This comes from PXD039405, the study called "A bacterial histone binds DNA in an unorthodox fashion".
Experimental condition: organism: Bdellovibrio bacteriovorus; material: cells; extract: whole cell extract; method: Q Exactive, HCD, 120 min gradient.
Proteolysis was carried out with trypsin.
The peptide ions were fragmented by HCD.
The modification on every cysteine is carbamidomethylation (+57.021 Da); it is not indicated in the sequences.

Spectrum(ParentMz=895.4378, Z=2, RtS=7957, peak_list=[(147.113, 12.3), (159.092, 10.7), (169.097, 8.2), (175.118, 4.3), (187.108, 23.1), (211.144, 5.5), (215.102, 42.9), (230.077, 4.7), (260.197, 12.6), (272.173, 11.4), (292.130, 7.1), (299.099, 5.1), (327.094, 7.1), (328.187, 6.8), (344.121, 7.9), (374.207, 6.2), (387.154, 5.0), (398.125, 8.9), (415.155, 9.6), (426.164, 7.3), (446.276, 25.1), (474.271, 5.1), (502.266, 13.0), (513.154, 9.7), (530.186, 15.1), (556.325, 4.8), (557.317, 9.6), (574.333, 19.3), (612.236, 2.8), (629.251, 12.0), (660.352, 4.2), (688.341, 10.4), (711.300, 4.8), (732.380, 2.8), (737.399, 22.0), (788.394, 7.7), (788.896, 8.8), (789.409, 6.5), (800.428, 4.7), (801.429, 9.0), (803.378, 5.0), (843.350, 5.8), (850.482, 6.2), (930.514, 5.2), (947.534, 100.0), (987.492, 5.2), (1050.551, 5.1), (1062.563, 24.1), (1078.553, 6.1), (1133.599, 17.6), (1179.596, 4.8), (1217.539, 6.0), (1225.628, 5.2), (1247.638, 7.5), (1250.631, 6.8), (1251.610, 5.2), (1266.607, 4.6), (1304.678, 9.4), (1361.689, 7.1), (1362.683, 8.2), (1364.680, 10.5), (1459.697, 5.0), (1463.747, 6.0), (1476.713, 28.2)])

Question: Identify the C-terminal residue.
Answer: Lysine, i.e. K.

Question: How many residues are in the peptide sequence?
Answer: 16 amino acid residues.

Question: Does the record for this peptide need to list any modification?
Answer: Yes. What should be reported: deamidation on N4.

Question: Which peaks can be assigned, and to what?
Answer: 147.113: y1+ | 260.197: y2+ | 446.276: y3+ | 574.333: y4+ | 737.399: y5+ | 850.482: y6+ | 947.534: y7+ | 1062.563: y8+ | 1133.599: y9+ | 1247.638: y10+ | 1361.689: y12+ | 1476.713: y13+ | 788.394: y14++ | 215.102: b2+ | 843.350: b9+ | 556.325: y4-H2O+ | 930.514: y7-NH3+ | 1459.697: y13-NH3+ | 711.300: b8-NH3+ | 187.108: a2+ | 211.144: int. PL | 230.077: int. N(deam)GG | 292.130: int. YQ | 344.121: int. N(deam)GGN | 374.207: int. PLY | 387.154: int. DVN(deam)G | 502.266: int. PLYQ | 688.341: int. PLYQW | 801.429: int. PLYQWL | 159.092: W immonium | 788.896: y14++ iso1 | 1362.683: y12+ iso1

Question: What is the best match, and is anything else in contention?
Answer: VDVN(deam)GGNADPLYQWLK (near certain, 98%)

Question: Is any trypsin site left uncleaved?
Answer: Missed cleavages: none.

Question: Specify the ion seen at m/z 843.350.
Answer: That's b9+ at m/z 843.350, in other words the first 9 residues (VDVNGGNAD), charge 1+.

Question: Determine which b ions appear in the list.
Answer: b2 and b9.

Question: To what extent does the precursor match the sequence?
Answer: Calculation gives m/z 895.4414, hence an error of -4.0 ppm.